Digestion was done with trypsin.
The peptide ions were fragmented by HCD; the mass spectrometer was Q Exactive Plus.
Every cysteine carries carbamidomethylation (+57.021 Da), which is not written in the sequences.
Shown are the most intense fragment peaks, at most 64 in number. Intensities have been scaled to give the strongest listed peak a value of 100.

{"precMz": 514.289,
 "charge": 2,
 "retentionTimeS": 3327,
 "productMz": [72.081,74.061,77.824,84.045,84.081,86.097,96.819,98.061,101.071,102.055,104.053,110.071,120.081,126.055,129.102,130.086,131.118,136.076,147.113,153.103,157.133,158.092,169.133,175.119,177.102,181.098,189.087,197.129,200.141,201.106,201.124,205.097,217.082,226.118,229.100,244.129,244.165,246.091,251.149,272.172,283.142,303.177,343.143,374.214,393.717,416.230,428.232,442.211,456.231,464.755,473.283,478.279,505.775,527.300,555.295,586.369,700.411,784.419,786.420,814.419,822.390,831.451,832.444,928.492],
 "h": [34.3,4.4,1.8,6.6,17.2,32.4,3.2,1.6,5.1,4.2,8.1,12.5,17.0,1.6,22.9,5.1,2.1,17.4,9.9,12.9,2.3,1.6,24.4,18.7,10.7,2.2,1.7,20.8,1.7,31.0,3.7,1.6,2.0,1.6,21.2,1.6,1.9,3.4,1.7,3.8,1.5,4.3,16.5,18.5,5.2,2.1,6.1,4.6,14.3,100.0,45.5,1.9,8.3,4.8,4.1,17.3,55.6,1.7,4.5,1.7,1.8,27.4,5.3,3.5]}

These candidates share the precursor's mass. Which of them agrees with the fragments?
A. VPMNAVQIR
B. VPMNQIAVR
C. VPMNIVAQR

C
b and y ions matched to peaks: 9 for A, 9 for B and 12 for C.

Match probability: 99%
Ions assigned: immonium V (72.081) | immonium Q-NH3 (84.045) | immonium L/I (86.097) | immonium Q (101.071) | immonium M (104.053) | y1-NH3 (158.092) | a2 (169.133) | y1 (175.119) | b2 (197.129) | PM-CO internal (201.106) | PM internal (229.100) | MN internal (246.091) | y2 (303.177) | PMN internal (343.143) | y3 (374.214) | y7²⁺ (416.230) | b4 (442.211) | PMNI internal (456.231) | y8²⁺ (464.755) | y4 (473.283) | parent-NH3²⁺ (505.775) | a5 (527.300) | b5 (555.295) | y5 (586.369) | y6 (700.411) | y7-NH3 (814.419) | y7 (831.451)